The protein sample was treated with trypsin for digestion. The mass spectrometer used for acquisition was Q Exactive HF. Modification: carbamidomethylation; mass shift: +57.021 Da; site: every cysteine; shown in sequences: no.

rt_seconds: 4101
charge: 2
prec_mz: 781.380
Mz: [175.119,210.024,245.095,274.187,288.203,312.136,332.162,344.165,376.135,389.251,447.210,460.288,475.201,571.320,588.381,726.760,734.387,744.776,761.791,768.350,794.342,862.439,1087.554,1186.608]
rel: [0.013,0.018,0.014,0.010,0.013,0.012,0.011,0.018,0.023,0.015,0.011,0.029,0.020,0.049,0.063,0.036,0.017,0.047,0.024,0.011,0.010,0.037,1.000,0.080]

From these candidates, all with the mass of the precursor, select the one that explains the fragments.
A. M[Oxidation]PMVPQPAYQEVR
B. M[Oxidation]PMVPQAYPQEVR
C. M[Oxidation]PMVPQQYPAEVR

M[Oxidation]PMVPQQYPAEVR, option C. In terms of matched b and y ions, the counts are 8 for A, 8 for B and 10 for C.

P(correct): 95%
Explained peaks:
175.12	y(1)
274.19	y(2)
571.32	y(5)
734.39	y(6)
862.44	y(7)
1087.55	y(9)
1186.61	y(10)
245.10	b(2)
376.14	b(3)
475.20	b(4)
312.14	b(3)-CH4SO
447.21	a(4)
332.16	int. YPA